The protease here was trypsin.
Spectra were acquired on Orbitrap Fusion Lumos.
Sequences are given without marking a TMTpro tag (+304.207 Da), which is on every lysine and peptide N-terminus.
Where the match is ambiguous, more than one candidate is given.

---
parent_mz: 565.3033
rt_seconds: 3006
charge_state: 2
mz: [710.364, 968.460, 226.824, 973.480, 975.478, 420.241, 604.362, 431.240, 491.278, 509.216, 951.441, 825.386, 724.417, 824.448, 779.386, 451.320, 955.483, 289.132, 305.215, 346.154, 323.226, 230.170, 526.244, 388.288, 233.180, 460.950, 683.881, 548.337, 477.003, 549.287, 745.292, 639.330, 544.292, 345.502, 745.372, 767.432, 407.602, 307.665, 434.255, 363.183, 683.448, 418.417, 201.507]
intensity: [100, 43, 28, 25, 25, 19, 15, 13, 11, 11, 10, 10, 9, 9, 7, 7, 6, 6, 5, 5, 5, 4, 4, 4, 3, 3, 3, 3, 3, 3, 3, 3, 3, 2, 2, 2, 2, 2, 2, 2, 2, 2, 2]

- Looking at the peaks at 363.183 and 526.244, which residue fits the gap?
  The spacing of 163.061 matches tyrosine (Y), whose residue mass is 163.063.

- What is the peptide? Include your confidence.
  1. N[+0.9840]AIYGMR | 0.99

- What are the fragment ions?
  289.132 -> y2-NH3; 305.215 -> tag ion; 346.154 -> y3-NH3; 363.183 -> y3; 420.241 -> b1; 491.278 -> b2; 509.216 -> y4-NH3; 526.244 -> y4; 604.362 -> b3; 639.330 -> y5; 710.364 -> y6; 767.432 -> b4; 824.448 -> b5; 955.483 -> b6

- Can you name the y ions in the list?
  y3, y4, y5 and y6.

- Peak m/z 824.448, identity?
  What appears at m/z 824.448 is b5, namely the first 5 residues (NAIYG), charge 1+.

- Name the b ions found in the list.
  b1, b2, b3, b4, b5 and b6.